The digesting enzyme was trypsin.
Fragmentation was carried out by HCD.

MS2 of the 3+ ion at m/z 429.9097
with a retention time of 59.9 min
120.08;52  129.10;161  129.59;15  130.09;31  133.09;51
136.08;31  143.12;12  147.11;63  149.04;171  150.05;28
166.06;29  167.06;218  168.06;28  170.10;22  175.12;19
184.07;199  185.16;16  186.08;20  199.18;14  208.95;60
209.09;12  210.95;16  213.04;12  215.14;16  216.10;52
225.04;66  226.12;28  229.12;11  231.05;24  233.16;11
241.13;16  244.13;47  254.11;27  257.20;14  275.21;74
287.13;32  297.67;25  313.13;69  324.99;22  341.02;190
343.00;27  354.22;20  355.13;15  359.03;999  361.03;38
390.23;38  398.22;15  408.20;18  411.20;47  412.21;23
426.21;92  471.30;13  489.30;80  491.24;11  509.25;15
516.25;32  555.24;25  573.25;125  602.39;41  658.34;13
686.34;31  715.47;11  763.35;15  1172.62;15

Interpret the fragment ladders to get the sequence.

With m/z 429.9097 and charge 3+, the precursor has a neutral mass of 1286.707 Da.

From a start of water plus a proton (19.018), the y ions read from the C-terminal end:
y1 147.11: +128.09 = K
y2 275.21: +128.10 = K
y3 390.23: +115.02 = D
y4 489.30: +99.07 = V
y5 602.39: +113.09 = L/I
y6 715.47: +113.08 = L/I
The gap from the last y ion to the whole peptide (MH+) is 572.24, which corresponds to a gap, left open

b series from the N-terminal end, starting value H+ (1.007):
b1 166.06: +165.05 = H with the terminal +27.99
b2 313.13: +147.07 = F
b3 426.21: +113.08 = L/I
b4 573.25: +147.04 = M(+15.99)
b5 686.34: +113.09 = L/I

The matched peptide reads (fo)-HFLM(ox)LLVDKK and has a calculated mass of 1286.706 Da. These steps cannot tell L from I.

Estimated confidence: 0.90
Peak labels: 147.11: y_1 | 275.21: y_2 | 390.23: y_3 | 489.30: y_4 | 602.39: y_5 | 715.47: y_6 | 166.06: b_1 | 313.13: b_2 | 426.21: b_3 | 573.25: b_4 | 287.13: b_4^2 | 686.34: b_5 | 129.10: y_1-18 | 130.09: y_1-17 | 257.20: y_2-18 | 129.59: y_2-17^2 | 471.30: y_4-18 | 509.25: b_4-64 | 555.24: b_4-18 | 398.22: a_3 | 658.34: a_5 | 408.20: int FLM(ox) | 120.08: imm(F)